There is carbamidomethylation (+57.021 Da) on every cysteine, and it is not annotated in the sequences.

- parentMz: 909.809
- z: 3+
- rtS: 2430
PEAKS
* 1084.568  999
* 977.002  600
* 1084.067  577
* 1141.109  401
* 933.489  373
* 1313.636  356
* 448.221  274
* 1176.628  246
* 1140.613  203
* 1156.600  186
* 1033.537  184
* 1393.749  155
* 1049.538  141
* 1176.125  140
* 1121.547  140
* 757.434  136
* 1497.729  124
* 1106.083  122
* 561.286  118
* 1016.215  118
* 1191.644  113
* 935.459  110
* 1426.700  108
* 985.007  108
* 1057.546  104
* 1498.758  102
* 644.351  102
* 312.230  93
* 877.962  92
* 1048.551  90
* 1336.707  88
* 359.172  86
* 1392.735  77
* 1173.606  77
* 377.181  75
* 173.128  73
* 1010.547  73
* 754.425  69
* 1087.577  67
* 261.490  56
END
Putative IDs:
#1 FTQAITISPSAIAIGSCVSAIEHTPR	0.90
PTMs: only the fixed ones; Monoisotopic mass: 2726.4062 Da; Bond coverage: 9 of 25; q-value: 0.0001; Taxon: Ferrimicrobium acidiphilum
Assigned peaks: y21++ iso1 = 1084.568, y19++ = 977.002, y21++ = 1084.067, y22++ iso1 = 1141.109, y18++ = 933.489, y12 = 1313.636, b4 = 448.221, y23++ iso1 = 1176.628, y22++ = 1140.613, y20++ = 1033.537, y23++ = 1176.125, b7-H2O = 757.434, y14 = 1497.729, y13 = 1426.700, b6-H2O = 644.351, b3-H2O = 359.172, b3 = 377.181

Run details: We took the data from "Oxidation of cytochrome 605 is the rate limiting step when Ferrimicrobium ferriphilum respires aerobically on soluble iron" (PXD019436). Sample origin: Ferrimicrobium acidiphilum DSM 19497. Enzyme used for proteolysis: trypsin. Mass spectrometer Orbitrap Fusion, fragmentation HCD.